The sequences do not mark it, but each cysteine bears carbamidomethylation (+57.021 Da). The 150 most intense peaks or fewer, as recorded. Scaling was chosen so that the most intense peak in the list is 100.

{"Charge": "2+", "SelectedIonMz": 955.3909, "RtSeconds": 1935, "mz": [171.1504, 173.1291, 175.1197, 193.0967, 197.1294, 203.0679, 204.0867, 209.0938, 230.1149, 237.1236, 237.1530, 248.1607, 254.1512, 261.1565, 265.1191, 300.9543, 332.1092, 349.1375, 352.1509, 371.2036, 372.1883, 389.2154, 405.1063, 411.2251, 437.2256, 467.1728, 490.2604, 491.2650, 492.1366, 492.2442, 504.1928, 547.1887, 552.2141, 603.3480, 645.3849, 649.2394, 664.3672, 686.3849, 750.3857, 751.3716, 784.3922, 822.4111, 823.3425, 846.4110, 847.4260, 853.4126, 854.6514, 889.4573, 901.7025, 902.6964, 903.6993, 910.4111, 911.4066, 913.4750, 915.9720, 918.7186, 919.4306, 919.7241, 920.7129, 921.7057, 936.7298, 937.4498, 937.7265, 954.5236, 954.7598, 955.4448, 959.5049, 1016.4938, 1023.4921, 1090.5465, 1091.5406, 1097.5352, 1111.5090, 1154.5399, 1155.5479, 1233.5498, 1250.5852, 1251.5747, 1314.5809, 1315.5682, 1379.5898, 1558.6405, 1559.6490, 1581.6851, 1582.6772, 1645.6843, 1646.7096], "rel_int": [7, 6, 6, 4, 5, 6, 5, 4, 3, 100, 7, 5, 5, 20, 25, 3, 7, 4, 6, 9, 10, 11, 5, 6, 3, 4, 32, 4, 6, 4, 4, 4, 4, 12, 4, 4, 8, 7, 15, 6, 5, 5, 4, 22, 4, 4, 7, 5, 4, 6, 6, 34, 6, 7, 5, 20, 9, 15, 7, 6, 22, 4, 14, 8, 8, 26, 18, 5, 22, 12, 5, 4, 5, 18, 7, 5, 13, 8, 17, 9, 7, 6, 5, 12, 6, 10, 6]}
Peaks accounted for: int. SN[Deamidated] (203.0679), int. TQ (230.1149), a2 (237.1236), y2 (261.1565), b2 (265.1191), int. SN[Deamidated]E (332.1092), b3 (352.1509), y3-H2O (371.2036), y3-NH3 (372.1883), y3 (389.2154), int. N[Deamidated]EC (405.1063), b4 (467.1728), y4 (490.2604), y4 iso1 (491.2650), y5 (603.3480), y6-CH4SO (686.3849), y6 (750.3857), y13^2 (823.3425), y7-CH4SO (846.4110), y7 (910.4111), y7 iso1 (911.4066), y8-CH4SO (959.5049), y8 (1023.4921), y9-CH4SO (1090.5465), y9-CH4SO iso1 (1091.5406), y9 (1154.5399), y9 iso1 (1155.5479), y10 (1314.5809), y12 (1558.6405), y12 iso1 (1559.6490), y13-CH4SO (1581.6851), y13-CH4SO iso1 (1582.6772), y13 (1645.6843)
Peptide candidates:
1) TYSN[Deamidated]ECMLCM[Oxidation]LTQNK (confidence 0.99)
Molecular formula: C76H124N20O29S4
Theoretical neutral mass: 1908.7726 Da
Error: -2.8 ppm
Share of listed intensity explained: 56%
Cleavages seen: 12 of 14
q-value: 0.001
Order not fixed by the main ion series: T1-Y2, N14-K15

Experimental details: The sample was obtained from Mustela nigripes. The sample: material: semen (pooled by diet group); method: C18 nanoLC 60 min, Orbitrap Exploris 480, data-dependent acquisition. The digest was prepared with trypsin.